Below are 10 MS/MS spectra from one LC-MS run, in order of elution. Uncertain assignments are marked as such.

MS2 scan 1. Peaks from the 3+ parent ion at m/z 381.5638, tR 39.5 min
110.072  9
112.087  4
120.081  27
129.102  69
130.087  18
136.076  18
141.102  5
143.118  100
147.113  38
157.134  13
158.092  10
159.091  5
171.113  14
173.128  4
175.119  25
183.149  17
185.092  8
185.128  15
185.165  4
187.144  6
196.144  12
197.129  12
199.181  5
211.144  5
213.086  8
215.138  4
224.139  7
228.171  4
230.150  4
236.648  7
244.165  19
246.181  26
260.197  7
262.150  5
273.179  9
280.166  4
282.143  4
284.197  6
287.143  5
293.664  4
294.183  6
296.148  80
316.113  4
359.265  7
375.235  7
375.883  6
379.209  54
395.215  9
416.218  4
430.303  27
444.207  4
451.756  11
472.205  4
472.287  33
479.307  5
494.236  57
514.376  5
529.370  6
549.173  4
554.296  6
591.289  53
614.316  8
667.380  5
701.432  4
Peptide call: (cam)-LKDEAVAIVK
Probability correct: 50%
Other possibilities: LKDE(cam)AVAIVK, 15%; LKD(cam)EAVAIVK, 10%
Marked peaks under the best match: 143.118: a1; 129.102: y1-H2O; 147.113: y1; 430.303: y4; 246.181: y2; 130.087: y1-NH3; 171.113: b1; 614.316: b5; 359.265: y3; 529.370: y5; 284.197: VAI internal; 141.102: b2-H2O^2; 228.171: y2-H2O; 316.113: DEA internal; 444.207: KDEA internal

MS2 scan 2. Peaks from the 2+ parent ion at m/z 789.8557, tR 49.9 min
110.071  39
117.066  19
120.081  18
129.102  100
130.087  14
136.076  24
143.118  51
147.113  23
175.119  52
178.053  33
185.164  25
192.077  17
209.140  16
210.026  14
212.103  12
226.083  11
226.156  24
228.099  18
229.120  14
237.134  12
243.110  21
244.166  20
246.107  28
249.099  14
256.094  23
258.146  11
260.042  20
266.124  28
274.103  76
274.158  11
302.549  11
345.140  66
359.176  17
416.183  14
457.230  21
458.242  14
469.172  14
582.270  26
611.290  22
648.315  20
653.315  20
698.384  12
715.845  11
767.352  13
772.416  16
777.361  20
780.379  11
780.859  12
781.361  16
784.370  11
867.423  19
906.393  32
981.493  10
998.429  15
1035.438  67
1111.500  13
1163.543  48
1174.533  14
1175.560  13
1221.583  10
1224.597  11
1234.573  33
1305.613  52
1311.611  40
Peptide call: (cam)-SEAAKEEEYFYR
Probability correct: 65%
Other possibilities: SE(cam)AAKEEEYFYR, 10%
Marked peaks under the best match: 274.103: b2; 1035.438: y7; 345.140: b3; 1305.613: y10; 175.119: y1; 1163.543: y8; 1234.573: y9; 906.393: y6; 246.107: a2; 582.270: y8^2; 136.076: immonium Y; 256.094: b2-H2O; 653.315: y10^2; 777.361: y5; 648.315: y4; 117.066: a1; 120.081: immonium F; 781.361: prec-H2O^2 isotope; 416.183: b4; 780.859: prec-H2O^2; 258.146: KE internal

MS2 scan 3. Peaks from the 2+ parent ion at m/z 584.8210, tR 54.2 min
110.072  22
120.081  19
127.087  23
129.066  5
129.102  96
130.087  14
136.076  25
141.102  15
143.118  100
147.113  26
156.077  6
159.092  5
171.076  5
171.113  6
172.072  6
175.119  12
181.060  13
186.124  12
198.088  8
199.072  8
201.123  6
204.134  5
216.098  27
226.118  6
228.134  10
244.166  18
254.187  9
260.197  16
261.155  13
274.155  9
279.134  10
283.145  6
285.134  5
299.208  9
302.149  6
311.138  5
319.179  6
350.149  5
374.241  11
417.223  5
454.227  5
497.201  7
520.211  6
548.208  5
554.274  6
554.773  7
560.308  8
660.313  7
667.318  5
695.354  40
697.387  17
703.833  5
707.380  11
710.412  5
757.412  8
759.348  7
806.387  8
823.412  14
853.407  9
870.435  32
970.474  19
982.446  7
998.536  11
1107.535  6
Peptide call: (cam)-IKYFADLNK
Probability correct: 90%
PTMs: carbamidomethylation on the N-terminus
Elemental formula: C55H85N13O15
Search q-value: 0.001
Marked peaks: 143.118: a1; 129.102: y1-H2O; 870.435: y7; 147.113: y1; 136.076: immonium Y; 120.081: immonium F; 130.087: y1-NH3; 261.155: y2; 374.241: y3; 707.380: y6; 998.536: y8; 853.407: y7-NH3; 299.208: b2; 560.308: y5; 497.201: YFAD internal; 171.113: b1

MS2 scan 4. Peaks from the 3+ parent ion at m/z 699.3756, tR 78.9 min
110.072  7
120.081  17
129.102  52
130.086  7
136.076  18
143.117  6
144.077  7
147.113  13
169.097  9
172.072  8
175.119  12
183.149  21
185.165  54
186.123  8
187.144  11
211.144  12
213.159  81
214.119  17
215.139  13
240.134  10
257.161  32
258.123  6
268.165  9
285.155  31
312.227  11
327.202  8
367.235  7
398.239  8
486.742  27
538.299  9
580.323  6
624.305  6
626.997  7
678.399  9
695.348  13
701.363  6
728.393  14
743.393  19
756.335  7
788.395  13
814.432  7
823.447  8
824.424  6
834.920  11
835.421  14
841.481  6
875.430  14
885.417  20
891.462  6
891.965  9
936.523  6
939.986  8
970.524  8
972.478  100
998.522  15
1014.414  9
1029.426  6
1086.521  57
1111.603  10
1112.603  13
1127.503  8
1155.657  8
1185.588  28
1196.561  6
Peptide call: LTPLNEQFDVIKDNYRK with an M+3 precursor
Probability correct: 90%
PTMs: none
Elemental formula: C94H149N25O29
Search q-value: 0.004
Marked peaks: 129.102: y1-H2O; 136.076: immonium Y; 120.081: immonium F; 835.421: y13^2 isotope; 215.139: b2; 147.113: y1; 695.348: y5; 187.144: a2; 834.920: y13^2; 891.965: y14^2 isotope; 939.986: y15^2; 823.447: y6; 130.086: y1-NH3; 626.997: y15^3; 936.523: y7; 580.323: y4; 891.462: y14^2

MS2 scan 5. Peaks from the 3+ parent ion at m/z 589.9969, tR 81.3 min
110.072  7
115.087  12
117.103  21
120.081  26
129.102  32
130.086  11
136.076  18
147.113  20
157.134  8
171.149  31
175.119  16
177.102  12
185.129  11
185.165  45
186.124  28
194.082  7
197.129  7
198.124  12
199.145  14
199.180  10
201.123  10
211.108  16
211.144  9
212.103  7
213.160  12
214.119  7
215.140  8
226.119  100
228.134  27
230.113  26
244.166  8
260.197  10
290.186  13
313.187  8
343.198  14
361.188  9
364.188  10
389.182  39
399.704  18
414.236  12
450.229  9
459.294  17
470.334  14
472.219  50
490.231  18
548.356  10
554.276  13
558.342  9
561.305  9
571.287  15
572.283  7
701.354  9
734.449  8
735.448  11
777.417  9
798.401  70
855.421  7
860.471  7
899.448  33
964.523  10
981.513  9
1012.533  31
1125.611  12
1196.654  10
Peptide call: VQTQLAIITPFNHQR with an M+2 precursor
Probability correct: 99%
PTMs: none
Elemental formula: C79H128N24O22
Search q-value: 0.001
Marked peaks: 798.401: y6; 899.448: y7; 1012.533: y8; 228.134: b2; 120.081: immonium F; 399.704: y6^2; 175.119: y1; 211.108: b2-NH3; 343.198: TQL internal; 554.276: y4; 1125.611: y9; 414.236: TQLA internal; 1196.654: y10; 450.229: y7^2; 701.354: y5; 313.187: QLA internal; 110.072: immonium H

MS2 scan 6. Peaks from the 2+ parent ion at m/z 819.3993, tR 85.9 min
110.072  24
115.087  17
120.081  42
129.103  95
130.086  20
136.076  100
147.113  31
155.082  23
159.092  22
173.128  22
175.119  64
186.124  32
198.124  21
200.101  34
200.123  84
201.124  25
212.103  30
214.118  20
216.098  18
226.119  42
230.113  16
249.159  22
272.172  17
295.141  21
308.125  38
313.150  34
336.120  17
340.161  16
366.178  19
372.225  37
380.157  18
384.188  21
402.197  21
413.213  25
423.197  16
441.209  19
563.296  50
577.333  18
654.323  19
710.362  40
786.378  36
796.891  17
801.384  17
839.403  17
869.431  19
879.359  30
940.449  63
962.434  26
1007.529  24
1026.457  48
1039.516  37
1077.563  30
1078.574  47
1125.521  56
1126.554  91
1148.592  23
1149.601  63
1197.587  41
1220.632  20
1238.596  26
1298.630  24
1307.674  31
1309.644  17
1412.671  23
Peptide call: (cam)-APNTASVTEFPSFGR
Probability correct: 50%
Marked peaks: 1126.554: y10; 175.119: y1; 940.449: y8; 563.296: y5; 120.081: immonium F; 226.119: b2; 1197.587: y11; 710.362: y6; 1039.516: y9; 313.150: PNT internal; 413.213: a4; 1298.630: y12; 1412.671: y13; 384.188: PNTA internal; 295.141: PNT-H2O internal; 198.124: a2; 441.209: b4; 839.403: y7; 340.161: b3; 423.197: b4-H2O

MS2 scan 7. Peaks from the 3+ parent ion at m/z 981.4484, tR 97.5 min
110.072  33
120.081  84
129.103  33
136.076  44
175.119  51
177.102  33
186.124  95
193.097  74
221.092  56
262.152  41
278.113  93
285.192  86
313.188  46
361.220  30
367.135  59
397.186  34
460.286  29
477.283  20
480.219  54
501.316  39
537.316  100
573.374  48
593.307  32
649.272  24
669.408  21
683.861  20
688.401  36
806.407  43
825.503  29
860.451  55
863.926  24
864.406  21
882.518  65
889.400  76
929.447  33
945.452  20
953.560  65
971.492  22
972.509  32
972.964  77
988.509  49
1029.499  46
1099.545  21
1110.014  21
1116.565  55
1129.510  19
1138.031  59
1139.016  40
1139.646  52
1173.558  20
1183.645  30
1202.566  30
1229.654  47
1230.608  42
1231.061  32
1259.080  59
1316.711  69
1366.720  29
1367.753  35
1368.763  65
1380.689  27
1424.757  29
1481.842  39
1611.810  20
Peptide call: GYGFGGGAGC(cam)LSMDTGSHLQQGDDIVVSR with an M+1 precursor
Probability correct: 99%
PTMs: carbamidomethylation on C10
Elemental formula: C122H189N37O44S2
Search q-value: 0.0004
Marked peaks: 278.113: b3; 120.081: immonium F; 972.964: y18^2; 193.097: a2; 1138.031: y21^2; 1259.080: y25^2; 221.092: b2; 1116.565: y10; 860.451: y8; 175.119: y1; 988.509: y9; 573.374: y5; 1229.654: y11; 1029.499: y19^2; 136.076: immonium Y; 806.407: y15^2; 262.152: y2; 688.401: y6; 929.447: y17^2; 110.072: immonium H; 361.220: y3; 1366.720: y12; 460.286: y4; 649.272: b8-H2O; 863.926: y16^2; 971.492: y9-NH3; 1099.545: y10-NH3; 1173.558: y22^2; 1611.810: y15; 683.861: y12^2; 1129.510: y21-NH3^2

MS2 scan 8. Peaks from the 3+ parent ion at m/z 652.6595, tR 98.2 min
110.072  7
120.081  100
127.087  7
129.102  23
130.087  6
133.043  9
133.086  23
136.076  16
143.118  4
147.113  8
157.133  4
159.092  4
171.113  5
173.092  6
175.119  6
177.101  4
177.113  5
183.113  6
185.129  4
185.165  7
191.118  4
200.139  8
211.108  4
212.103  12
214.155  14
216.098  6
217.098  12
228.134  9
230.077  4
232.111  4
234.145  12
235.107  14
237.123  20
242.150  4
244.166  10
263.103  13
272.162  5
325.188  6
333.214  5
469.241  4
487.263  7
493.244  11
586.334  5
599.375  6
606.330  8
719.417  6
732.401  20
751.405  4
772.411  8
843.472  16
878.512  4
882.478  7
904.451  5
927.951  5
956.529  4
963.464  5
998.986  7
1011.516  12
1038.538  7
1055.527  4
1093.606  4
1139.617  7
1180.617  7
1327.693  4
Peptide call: FDNDPNLKEYLLC(cam)VSK with an M+1 precursor
Probability correct: 99%
PTMs: carbamidomethylation on C13
Elemental formula: C87H135N21O28S
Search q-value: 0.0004
Marked peaks: 120.081: immonium F; 129.102: y1-H2O; 732.401: y12^2; 136.076: immonium Y; 235.107: a2; 263.103: b2; 212.103: PN internal; 234.145: y2; 1011.516: y8; 493.244: y4; 133.043: immonium C(cam); 228.134: NL internal; 200.139: NL-CO internal; 147.113: y1; 606.330: y5; 882.478: y7; 1139.617: y9; 130.087: y1-NH3; 325.188: PNL internal; 719.417: y6; 333.214: y3; 904.451: y15^2; 230.077: DN internal

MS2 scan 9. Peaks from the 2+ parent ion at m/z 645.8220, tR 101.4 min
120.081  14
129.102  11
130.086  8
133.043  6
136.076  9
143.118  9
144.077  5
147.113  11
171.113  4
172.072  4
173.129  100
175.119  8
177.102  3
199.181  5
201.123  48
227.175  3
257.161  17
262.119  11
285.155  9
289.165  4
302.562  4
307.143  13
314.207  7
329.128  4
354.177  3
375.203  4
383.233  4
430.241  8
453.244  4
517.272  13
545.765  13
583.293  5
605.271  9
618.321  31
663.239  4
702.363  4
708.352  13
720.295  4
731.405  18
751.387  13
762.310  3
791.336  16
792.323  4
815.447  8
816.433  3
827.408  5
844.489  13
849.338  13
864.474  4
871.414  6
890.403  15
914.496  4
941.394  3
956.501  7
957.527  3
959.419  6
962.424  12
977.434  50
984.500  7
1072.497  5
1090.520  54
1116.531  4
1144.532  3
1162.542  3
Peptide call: SILSVADYLC(cam)K with a sodium ion in place of a proton (+21.982 Da) (unlocalised)
Probability correct: 90%
Marked peaks: 173.129: a2; 1090.520: y9; 977.434: y8; 201.123: b2; 791.336: y6; 890.403: y7; 545.765: y9^2; 708.352: b7; 307.143: y2; 147.113: y1; 129.102: y1-H2O; 143.118: VA-CO internal; 136.076: immonium Y; 130.086: y1-NH3; 314.207: b3; 956.501: a9; 984.500: b9; 871.414: b8; 133.043: immonium C(cam); 959.419: y8-H2O; 199.181: IL-CO internal; 583.293: y4; 1116.531: a10; 171.113: VA internal; 720.295: y5; 1144.532: b10; 227.175: IL internal

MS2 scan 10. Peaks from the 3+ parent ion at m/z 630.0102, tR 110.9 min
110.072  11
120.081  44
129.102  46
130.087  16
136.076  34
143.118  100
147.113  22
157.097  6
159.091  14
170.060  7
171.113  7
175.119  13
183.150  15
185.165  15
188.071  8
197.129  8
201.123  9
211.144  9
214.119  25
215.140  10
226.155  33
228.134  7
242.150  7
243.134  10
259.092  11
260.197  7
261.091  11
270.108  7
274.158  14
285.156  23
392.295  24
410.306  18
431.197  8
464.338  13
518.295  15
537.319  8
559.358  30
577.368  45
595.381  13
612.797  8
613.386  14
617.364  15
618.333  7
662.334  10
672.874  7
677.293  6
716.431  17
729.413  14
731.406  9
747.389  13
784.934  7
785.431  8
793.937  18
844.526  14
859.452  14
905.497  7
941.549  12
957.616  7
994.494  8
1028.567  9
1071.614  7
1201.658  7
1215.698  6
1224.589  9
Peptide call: (cam)-IMELEEELKVVGNSLK
Probability correct: 85%
PTMs: carbamidomethylation on the N-terminus
Elemental formula: C82H142N20O28S
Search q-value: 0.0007
Marked peaks: 143.118: a1; 129.102: y1-H2O; 147.113: y1; 793.937: y14^2; 716.431: y7; 130.087: y1-NH3; 518.295: y5; 617.364: y6; 859.452: y15^2; 844.526: y8; 274.158: a2; 729.413: y13^2; 431.197: b3; 785.431: y14-NH3^2; 171.113: b1; 957.616: y9; 672.874: y12^2; 260.197: y2; 784.934: y14-H2O^2; 1215.698: y11

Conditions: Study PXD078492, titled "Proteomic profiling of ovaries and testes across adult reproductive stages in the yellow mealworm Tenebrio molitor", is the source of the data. In terms of species, the sample is from Tenebrio molitor. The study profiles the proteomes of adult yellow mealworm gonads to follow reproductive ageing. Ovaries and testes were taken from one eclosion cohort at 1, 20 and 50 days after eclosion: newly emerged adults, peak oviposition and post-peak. The sample: material: ovary; time: 1 days post-eclosion. Digest: trypsin. Acquisition details: instrument Q Exactive HF, fragmentation HCD.